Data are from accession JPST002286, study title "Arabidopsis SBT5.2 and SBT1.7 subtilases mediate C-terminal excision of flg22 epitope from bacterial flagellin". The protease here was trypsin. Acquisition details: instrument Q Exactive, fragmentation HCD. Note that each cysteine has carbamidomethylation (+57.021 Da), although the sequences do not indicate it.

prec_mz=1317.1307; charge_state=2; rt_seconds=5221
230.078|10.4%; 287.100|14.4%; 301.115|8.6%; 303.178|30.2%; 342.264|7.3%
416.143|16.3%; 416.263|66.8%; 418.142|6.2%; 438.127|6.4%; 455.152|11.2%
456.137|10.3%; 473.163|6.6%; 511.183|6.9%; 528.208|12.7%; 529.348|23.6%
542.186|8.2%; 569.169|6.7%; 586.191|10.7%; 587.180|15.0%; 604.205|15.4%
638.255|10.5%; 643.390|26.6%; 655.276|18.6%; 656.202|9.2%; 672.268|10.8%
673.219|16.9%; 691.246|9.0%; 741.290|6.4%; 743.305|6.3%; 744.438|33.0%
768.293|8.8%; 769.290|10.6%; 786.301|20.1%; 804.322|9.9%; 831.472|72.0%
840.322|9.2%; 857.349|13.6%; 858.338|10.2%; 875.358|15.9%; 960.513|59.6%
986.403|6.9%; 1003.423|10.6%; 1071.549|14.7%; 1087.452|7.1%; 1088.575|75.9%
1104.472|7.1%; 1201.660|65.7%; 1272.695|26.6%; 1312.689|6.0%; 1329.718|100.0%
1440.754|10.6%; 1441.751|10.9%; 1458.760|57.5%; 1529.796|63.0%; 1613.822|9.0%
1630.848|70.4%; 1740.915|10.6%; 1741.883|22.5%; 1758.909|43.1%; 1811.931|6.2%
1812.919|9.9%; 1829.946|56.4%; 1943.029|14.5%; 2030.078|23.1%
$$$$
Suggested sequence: N[Deamidated]ANDGMSLAQTAEGALQESTNILQR (moderate) / NAN[Deamidated]DGMSLAQTAEGALQESTNILQR (very weak)
Protein: Flagellin (fliC, Q884Y7)
Position in protein: 67-91
Peak annotations for the first candidate: internal ND at 230.078, internal NDG at 287.100, b3 at 301.115, y2 at 303.178, b4 at 416.143, y3 at 416.263, internal NDGM at 418.142, b5-H2O at 455.152, b5-NH3 at 456.137, b5 at 473.163, y4 at 529.348, b6-H2O at 586.191, b6-NH3 at 587.180, b6 at 604.205, y5 at 643.390, y6 at 744.438, b8 at 804.322, y7 at 831.472, b9-H2O at 857.349, b9-NH3 at 858.338, b9 at 875.358, y8 at 960.513, b10 at 1003.423, y9-NH3 at 1071.549, y9 at 1088.575, b11 at 1104.472, y10 at 1201.660, y11 at 1272.695, y12-NH3 at 1312.689, y12 at 1329.718, y13-H2O at 1440.754, y13-H2O isotope at 1441.751, y13 at 1458.760, y14 at 1529.796, y15-NH3 at 1613.822, y15 at 1630.848, y16-NH3 at 1741.883, y16 at 1758.909, y17-H2O at 1811.931, y17-NH3 at 1812.919, y17 at 1829.946, y18 at 1943.029